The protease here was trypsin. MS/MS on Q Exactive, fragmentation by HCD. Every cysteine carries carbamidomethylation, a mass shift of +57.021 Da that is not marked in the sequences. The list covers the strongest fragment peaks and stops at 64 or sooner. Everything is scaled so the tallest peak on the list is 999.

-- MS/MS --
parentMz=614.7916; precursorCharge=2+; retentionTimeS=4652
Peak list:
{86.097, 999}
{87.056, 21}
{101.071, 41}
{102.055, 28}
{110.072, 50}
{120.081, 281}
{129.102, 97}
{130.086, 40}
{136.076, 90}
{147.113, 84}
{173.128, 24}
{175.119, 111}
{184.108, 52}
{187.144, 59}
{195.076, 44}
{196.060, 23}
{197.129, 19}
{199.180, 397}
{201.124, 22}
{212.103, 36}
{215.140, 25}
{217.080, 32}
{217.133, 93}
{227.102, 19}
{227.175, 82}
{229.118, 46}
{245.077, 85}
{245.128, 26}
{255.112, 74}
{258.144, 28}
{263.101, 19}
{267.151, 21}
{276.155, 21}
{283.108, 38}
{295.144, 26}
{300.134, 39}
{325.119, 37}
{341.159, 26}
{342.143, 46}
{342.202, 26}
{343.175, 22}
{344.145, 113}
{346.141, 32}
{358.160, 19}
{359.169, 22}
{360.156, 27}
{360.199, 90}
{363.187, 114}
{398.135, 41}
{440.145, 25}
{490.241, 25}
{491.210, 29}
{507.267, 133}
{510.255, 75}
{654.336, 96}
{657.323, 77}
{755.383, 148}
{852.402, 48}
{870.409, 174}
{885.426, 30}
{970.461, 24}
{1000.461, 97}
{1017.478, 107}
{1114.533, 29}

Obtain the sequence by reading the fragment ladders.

Neutral mass 1227.569 Da (precursor m/z 614.7916, 2+).

y ions in order from the C-terminus, measured from water plus a proton (19.018):
y1 175.119: +156.101 = R
y3 360.199: +185.080 = a gap that may be A + N, or G + Q (this step gives no order)
y4 507.267: +147.068 = F
y5 654.336: +147.069 = F
y6 755.383: +101.047 = T
y7 870.409: +115.026 = D
y8 1017.478: +147.069 = F
y9 1114.533: +97.055 = P
Going from the last y ion to the whole peptide (MH+): 114.04 = N

b series, read from the N-terminus, beginning at a proton (1.007):
b2 212.103: +211.096 = a gap that may be N + P (this step gives no order)
b3 359.169: +147.066 = F

Partial sequence: NPFDTFF<gap 185.080>R.

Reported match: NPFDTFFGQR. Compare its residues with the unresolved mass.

- GQ: calculated 185.080, observed 185.080
The peptide's calculated mass is 1227.567 Da.

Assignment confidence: 99%
Peak annotations: imm(F) = 120.081 | y7 = 870.409 | y6 = 755.383 | y4 = 507.267 | y1 = 175.119 | y8 = 1017.478 | y5 = 654.336 | y3 = 360.199 | a2 = 184.108 | y7-H2O = 852.402 | b3-NH3 = 342.143 | b2-NH3 = 195.076 | imm(Q) = 101.071 | b2 = 212.103 | y9 = 1114.533 | PFD internal = 360.156 | b3-H2O = 341.159 | y4-NH3 = 490.241 | y3-NH3 = 343.175 | b3 = 359.169 | a1 = 87.056
Probably mixed in: LLDEVFFSEK/2 at m/z 613.82, with y1 = 147.113 | b2 = 227.175 | y2 = 276.155 | b3 = 342.202 | y3 = 363.187 | y4 = 510.255 | y5 = 657.323 | y8 = 1000.461